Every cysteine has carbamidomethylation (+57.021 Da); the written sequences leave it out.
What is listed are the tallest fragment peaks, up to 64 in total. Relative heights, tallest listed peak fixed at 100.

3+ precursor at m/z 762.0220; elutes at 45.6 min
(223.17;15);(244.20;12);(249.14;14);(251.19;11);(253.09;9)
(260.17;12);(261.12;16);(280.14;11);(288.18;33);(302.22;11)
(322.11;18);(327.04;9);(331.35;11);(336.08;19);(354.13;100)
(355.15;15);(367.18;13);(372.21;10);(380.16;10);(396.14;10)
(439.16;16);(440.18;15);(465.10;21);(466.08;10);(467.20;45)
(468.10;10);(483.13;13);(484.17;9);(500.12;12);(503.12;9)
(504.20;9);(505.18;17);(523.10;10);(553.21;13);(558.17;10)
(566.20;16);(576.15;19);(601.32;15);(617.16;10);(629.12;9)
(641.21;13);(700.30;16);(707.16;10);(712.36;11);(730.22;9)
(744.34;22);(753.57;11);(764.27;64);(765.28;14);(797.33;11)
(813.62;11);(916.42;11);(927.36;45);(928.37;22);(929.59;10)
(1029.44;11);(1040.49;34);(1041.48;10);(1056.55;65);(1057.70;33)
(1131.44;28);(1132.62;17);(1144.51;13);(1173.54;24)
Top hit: SGQGDALTTDNAILYGMADENK (90%)
Elemental formula: C94H150N26O38S | Mass error: +5.1 ppm | Backbone bonds with an ion: 9 of 21
Annotated peaks: y4^2 (253.09), y2 (261.12), y6^2 (354.13), y4 (505.18), b12^2 (566.20), y5 (576.15), y6 (707.16), b8 (730.22), y7 (764.27), y7 isotope (765.28), y8 (927.36), y9 (1040.49), y9 isotope (1041.48), b12 (1131.44), b12 isotope (1132.62)

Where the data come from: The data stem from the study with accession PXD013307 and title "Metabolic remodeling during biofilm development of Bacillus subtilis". Sample from Bacillus subtilis subsp. subtilis NCIB 3610 = ATCC 6051 = DSM 10. Sample conditions: strain: NCIB 3610; material: pellicle biofilm cells; time: 32 h. Digestion of the proteins employed trypsin. Acquired with HCD fragmentation. Fragment masses are of low resolution, good to about 0.5 m/z.